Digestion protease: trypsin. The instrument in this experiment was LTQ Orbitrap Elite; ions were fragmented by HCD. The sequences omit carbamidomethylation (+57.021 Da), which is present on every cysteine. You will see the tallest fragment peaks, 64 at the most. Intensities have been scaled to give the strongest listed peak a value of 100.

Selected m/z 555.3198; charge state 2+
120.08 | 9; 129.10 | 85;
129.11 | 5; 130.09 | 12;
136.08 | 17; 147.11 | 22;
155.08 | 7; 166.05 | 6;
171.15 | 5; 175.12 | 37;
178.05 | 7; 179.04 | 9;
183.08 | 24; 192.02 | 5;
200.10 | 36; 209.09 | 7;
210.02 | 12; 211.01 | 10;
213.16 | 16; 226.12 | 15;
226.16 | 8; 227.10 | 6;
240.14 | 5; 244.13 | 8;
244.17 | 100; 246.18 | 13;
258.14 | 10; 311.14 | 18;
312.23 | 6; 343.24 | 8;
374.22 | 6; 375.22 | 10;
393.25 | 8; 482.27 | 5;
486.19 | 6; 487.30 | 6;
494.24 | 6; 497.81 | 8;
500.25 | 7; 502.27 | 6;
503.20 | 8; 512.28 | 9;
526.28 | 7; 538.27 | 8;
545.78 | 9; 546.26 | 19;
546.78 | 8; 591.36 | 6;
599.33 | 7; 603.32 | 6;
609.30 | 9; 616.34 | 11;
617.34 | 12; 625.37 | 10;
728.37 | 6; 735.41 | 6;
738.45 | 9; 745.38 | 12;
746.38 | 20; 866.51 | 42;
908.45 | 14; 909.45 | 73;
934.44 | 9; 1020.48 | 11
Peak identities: 147.11 -> y1 +K | 375.22 -> y3 +VE | 512.28 -> y4 +H | 625.37 -> y5 +L | 738.45 -> y6 +L | 866.51 -> y8 +GA | 497.81 -> y9 2+ +K | 244.13 -> b2 +DK | 735.41 -> b7 | 482.27 -> b9 2+ +VE | 129.10 -> y1-H2O | 130.09 -> y1-NH3 | 258.14 -> y2-H2O | 226.12 -> b2-H2O | 227.10 -> b2-NH3
Best candidate: DKGALLHVEK
Conf.: 99%
Modifications: none | Molecular formula: C49H84N14O15 | Precursor error: +0.9 ppm | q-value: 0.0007 | Stretches of unproven order: G3-A4, V8-E9